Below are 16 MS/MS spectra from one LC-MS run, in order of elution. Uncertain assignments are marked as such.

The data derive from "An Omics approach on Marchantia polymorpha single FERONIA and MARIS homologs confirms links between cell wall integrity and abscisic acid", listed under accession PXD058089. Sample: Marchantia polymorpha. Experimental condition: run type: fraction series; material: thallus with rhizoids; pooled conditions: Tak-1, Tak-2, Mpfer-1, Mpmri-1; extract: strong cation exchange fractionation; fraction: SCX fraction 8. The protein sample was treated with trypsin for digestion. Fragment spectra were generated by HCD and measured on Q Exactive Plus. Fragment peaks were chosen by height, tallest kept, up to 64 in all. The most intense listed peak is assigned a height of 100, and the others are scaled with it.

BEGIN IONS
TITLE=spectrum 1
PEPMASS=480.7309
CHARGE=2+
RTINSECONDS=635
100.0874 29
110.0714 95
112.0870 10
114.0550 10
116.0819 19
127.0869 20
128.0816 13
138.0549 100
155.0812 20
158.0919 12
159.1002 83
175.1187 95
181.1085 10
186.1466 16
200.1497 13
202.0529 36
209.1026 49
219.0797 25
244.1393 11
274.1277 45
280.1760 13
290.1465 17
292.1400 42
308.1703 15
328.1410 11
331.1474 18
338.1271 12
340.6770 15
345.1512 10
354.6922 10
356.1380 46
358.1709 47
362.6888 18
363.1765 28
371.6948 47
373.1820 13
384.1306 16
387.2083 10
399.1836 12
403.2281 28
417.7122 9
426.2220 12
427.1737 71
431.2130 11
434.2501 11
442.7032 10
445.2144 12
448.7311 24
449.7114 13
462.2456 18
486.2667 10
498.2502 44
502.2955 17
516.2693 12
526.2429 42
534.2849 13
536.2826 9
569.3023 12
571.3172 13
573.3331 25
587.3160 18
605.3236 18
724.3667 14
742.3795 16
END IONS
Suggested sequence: unknown
Observed mass: 959.447 Da

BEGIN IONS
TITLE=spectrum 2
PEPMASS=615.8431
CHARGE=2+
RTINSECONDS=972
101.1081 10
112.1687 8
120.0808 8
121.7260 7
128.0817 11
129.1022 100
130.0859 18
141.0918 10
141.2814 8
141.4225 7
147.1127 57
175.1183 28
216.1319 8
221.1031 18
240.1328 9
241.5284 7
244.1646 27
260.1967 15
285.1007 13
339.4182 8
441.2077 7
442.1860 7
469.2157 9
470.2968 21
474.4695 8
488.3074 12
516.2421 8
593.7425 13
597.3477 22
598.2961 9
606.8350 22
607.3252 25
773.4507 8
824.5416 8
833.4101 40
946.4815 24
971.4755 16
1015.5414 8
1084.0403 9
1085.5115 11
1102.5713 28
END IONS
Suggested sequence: KSNQQNLGTIK, highly likely, 85%
PTMs: none; Molecular formula: C51H91N17O18; Precursor mass error: -0.9 ppm; Matched intensity: 47%; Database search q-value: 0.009; Observed mass: 1229.672 Da
Annotation:
101.11: a1
129.10: y1-H2O
130.09: y1-NH3
147.11: y1
216.13: b2
260.20: y2
441.21: b4-NH3
606.84: parent-H2O^2
607.33: parent-NH3^2
773.45: y7
971.48: b9
1015.54: y9
1102.57: y10

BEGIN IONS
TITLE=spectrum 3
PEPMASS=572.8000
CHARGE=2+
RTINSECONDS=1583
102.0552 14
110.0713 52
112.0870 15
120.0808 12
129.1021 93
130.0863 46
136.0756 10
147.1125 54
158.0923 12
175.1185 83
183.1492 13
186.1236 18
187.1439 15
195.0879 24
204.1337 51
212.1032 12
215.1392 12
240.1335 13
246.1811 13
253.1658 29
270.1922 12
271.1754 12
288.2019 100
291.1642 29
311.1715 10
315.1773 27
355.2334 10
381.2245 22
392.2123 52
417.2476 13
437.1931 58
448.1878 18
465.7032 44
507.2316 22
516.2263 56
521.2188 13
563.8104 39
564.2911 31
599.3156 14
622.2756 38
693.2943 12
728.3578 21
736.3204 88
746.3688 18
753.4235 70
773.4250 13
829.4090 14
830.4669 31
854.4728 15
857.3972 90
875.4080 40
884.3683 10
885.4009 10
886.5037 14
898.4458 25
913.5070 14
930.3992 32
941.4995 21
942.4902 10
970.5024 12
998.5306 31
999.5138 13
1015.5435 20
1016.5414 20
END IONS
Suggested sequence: LREAEEELR, highly likely, 90%
PTMs: none; Molecular formula: C47H81N15O18; Precursor mass error: -2.6 ppm; Matched intensity: 29%; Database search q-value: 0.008; Observed mass: 1143.585 Da
Annotation:
102.06: E immonium
112.09: R-NH3 immonium
158.09: y1-NH3
175.12: y1
253.17: b2-NH3
270.19: b2
271.18: y2-NH3
288.20: y2
381.22: b3-H2O
417.25: y3
564.29: parent-NH3^2
599.32: b5
728.36: b6
746.37: y6
829.41: a7
857.40: b7
875.41: y7

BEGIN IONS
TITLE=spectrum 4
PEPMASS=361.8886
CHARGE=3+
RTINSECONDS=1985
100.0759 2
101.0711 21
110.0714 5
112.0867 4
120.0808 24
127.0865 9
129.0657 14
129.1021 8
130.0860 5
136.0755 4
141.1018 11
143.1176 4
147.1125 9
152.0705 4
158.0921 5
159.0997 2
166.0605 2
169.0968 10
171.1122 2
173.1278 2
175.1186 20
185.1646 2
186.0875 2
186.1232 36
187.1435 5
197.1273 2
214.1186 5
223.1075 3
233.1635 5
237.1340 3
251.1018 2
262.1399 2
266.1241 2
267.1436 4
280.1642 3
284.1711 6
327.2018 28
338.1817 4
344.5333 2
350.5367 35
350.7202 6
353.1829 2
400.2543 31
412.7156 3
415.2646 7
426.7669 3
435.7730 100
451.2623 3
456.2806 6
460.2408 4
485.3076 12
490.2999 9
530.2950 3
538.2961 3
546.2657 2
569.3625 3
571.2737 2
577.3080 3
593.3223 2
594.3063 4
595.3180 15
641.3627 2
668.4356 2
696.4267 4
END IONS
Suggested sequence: unidentified
Observed mass: 1082.644 Da

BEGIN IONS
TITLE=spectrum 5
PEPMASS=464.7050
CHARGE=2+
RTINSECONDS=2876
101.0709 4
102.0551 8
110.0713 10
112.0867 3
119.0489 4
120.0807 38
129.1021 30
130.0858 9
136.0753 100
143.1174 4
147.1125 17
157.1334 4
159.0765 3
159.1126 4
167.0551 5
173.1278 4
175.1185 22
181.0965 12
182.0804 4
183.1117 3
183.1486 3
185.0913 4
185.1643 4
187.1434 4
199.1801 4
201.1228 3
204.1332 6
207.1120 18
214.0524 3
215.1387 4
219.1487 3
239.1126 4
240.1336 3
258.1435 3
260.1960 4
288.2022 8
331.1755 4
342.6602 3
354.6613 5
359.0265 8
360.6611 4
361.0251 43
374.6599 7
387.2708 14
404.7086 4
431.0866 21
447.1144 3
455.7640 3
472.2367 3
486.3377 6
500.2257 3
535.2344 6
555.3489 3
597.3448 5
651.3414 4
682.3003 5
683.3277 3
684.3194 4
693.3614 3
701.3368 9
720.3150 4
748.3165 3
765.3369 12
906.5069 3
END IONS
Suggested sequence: none found
Observed mass: 927.395 Da

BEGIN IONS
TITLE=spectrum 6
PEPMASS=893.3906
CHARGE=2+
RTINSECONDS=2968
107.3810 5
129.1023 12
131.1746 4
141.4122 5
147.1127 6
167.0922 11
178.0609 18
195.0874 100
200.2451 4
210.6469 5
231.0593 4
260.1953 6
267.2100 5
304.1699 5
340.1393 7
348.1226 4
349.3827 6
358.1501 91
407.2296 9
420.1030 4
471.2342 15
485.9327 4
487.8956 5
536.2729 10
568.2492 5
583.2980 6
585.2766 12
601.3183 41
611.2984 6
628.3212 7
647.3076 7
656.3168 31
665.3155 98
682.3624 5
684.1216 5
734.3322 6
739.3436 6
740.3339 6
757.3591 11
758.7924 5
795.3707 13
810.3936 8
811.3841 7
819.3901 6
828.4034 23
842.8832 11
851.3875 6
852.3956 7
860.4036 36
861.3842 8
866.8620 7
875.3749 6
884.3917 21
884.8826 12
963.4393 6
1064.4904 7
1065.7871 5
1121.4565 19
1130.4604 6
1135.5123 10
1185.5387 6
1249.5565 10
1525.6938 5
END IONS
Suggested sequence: no confident match
Observed mass: 1784.767 Da

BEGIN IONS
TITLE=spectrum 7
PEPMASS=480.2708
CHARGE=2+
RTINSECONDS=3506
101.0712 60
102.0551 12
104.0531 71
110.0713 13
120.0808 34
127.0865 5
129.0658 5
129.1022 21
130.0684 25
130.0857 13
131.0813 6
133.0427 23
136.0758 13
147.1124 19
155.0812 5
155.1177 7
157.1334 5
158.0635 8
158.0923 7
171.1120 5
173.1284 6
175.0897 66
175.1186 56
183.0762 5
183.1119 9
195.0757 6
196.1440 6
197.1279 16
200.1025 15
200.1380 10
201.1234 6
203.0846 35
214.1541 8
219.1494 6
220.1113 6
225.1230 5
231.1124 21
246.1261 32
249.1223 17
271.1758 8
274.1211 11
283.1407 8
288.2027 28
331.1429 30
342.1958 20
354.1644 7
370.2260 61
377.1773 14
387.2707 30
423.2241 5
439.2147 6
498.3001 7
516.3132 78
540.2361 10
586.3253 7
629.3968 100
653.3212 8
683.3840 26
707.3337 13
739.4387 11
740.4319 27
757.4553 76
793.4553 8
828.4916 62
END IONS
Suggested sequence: LGC[Carbamidomethyl]LQQLK, about even, 40%
Observed mass: 958.527 Da
Annotation:
101.07: Q immonium
129.10: y1-H2O
130.09: y1-NH3
133.04: C(cam) immonium
147.11: y1
171.11: b2
331.14: b3
498.30: y4-H2O
516.31: y4
629.40: y5

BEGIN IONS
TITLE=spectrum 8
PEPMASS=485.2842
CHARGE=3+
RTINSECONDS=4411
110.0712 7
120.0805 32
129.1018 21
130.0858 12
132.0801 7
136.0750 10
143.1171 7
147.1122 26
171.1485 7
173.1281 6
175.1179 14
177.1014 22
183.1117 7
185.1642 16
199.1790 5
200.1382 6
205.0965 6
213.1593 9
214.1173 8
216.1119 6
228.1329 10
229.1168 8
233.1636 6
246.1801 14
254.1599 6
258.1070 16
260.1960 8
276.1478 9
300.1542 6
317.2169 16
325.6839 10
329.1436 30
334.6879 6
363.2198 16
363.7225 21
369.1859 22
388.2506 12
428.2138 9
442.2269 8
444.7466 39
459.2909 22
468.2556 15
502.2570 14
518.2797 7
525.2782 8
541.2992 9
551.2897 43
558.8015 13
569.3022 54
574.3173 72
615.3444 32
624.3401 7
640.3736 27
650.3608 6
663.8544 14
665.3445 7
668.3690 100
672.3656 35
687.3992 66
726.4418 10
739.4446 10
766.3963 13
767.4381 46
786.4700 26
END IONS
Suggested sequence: RPDVTVVLDAAAVK, highly likely, 85%; RPDVTVVLDAAVAK, less likely, 10%
More than one peptide fits the precursor and some of the fragments.
PTMs: none; Molecular formula: C64H112N18O20; Precursor mass error: +0.5 ppm; Matched intensity: 64%; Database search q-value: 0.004; Observed mass: 1452.831 Da
Annotation, taking the likeliest candidate:
129.10: y1-H2O
130.09: y1-NH3
147.11: y1
185.16: VL-CO internal
213.16: VL internal
214.12: AAA internal
229.12: LD internal
246.18: y2
254.16: b2
258.11: DAA internal
276.15: b5-H2O^2
300.15: LDA internal
317.22: y3
325.68: b6-H2O^2
329.14: DAAA internal
334.69: b6^2
369.19: b3
388.25: y4
459.29: y5
468.26: b4
525.28: b10-NH3^2
551.29: b5-H2O
569.30: b5
574.32: y6
640.37: a6
650.36: b6-H2O
668.37: b6
687.40: y7
739.44: a7
767.44: b7
786.47: y8

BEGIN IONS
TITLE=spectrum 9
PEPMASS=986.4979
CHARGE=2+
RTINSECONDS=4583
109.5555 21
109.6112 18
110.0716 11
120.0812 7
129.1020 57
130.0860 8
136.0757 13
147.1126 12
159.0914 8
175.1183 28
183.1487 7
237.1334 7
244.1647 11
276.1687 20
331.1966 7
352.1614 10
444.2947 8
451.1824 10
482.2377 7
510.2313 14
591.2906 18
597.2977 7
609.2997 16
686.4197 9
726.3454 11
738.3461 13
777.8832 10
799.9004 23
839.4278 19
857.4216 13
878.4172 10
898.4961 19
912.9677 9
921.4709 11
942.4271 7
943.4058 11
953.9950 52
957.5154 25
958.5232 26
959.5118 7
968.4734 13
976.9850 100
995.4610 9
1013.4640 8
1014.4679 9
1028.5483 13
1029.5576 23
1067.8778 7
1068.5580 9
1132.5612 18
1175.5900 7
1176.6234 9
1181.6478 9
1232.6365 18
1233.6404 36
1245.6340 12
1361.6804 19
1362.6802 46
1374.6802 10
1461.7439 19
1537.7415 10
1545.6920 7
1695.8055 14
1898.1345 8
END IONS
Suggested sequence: unidentified
Observed mass: 1970.981 Da

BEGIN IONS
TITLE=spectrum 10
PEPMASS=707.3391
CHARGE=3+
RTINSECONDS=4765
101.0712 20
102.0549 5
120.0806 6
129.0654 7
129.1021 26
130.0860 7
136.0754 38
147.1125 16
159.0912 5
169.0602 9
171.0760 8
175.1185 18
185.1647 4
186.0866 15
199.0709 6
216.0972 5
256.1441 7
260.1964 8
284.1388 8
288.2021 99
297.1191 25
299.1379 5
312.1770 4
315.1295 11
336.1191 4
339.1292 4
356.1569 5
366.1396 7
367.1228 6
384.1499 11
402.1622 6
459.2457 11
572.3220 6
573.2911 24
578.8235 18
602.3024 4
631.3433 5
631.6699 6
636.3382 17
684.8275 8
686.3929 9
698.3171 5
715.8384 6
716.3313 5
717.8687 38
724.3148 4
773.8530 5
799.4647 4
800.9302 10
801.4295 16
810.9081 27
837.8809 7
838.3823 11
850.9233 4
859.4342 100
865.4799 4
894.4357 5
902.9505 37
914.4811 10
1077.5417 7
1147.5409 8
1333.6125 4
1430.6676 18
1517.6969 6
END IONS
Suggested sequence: unknown
Observed mass: 2118.995 Da

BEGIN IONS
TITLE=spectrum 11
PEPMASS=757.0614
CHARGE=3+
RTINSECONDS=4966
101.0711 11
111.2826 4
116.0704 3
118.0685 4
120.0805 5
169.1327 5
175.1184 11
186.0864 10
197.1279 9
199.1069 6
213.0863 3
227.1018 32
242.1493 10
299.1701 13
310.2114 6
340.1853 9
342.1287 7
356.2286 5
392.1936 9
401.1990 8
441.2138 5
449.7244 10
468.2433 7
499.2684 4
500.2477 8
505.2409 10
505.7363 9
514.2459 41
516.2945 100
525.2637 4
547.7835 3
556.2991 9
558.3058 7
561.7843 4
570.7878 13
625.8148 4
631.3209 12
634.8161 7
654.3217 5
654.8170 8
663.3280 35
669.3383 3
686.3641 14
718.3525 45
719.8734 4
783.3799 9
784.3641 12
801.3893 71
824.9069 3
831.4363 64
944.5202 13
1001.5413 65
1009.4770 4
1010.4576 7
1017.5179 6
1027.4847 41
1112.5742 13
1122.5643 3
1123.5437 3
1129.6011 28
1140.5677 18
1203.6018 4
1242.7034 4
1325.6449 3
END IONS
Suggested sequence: no reliable match
Observed mass: 2268.162 Da

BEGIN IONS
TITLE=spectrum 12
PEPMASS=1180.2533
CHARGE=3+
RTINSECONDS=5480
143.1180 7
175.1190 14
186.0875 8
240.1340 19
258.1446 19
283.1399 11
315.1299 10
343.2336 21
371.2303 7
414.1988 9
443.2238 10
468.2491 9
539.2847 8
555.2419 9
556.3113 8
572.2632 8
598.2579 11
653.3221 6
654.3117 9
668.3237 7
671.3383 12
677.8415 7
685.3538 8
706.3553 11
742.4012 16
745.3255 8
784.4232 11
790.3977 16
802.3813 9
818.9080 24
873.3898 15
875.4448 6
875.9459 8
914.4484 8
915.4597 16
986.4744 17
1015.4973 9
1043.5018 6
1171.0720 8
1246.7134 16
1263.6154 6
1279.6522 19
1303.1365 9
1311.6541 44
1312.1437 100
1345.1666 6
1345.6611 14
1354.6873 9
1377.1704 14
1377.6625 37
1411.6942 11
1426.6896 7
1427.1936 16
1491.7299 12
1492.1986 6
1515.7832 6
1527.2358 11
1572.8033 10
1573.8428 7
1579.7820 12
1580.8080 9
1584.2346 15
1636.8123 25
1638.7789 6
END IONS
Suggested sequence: unknown
Observed mass: 3537.738 Da

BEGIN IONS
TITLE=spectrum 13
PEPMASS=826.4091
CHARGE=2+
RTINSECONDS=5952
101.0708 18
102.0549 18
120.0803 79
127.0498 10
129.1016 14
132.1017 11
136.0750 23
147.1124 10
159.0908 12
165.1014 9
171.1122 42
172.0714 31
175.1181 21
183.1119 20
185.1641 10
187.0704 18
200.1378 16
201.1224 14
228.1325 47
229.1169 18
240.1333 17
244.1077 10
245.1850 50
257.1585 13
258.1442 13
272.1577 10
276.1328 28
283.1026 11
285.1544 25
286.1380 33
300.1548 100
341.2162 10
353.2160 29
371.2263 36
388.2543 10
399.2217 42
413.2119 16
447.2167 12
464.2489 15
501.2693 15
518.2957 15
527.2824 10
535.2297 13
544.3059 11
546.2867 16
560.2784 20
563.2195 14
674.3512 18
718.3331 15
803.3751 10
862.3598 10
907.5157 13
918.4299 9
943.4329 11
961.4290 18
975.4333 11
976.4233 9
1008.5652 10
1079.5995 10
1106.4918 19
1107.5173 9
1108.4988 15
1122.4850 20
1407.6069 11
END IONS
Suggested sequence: LGEVFGDGWFQGNLI, almost certain, 98%
PTMs: none; Molecular formula: C78H110N18O22; Precursor mass error: -0.3 ppm; Matched intensity: 51%; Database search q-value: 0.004; Observed mass: 1650.804 Da
Annotation:
101.07: Q immonium
102.05: E immonium
120.08: F immonium
132.10: y1
159.09: W immonium
171.11: b2
245.19: y2
272.16: a3
285.15: GNL internal
286.14: GEV internal
300.15: b3
341.22: y3-H2O
371.23: a4
399.22: b4
413.21: QGNL internal
518.30: a5
527.28: y5-NH3
544.31: y5
546.29: b5
674.35: y6-NH3
718.33: b7
943.43: b9-H2O
961.43: b9
1108.50: b10
1407.61: b13

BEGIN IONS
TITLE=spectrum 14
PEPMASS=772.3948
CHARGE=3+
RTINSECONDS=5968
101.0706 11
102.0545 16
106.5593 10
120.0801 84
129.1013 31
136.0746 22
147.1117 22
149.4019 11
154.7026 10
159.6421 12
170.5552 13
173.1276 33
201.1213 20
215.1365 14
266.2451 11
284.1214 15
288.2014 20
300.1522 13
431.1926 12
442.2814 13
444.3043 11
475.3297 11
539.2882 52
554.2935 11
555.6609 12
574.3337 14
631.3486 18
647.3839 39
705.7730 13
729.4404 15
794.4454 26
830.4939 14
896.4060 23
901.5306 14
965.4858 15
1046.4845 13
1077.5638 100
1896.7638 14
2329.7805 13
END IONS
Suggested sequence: not identified
Observed mass: 2314.163 Da

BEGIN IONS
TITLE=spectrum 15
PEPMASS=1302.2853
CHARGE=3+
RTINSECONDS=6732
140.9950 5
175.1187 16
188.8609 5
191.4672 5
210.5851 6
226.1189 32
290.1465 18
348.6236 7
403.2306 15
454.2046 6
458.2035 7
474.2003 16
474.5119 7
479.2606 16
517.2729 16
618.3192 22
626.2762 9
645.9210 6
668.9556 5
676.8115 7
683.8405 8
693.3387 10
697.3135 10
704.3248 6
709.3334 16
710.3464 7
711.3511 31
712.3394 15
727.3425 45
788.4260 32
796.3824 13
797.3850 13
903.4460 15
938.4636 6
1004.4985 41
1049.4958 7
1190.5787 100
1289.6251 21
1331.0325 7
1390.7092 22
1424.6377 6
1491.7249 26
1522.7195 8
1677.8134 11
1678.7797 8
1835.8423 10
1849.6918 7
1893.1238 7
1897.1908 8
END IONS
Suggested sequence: none found
Observed mass: 3903.834 Da

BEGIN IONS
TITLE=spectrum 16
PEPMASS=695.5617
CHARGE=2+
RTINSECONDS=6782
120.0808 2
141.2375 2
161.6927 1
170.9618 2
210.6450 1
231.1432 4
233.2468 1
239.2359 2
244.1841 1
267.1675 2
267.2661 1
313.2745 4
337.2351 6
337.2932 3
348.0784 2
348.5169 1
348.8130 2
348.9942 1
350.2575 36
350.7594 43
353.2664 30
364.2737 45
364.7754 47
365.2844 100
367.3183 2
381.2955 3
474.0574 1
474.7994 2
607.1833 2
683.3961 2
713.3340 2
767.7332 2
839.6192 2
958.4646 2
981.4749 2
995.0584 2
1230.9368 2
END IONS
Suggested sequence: no peptide assigned
Observed mass: 1389.109 Da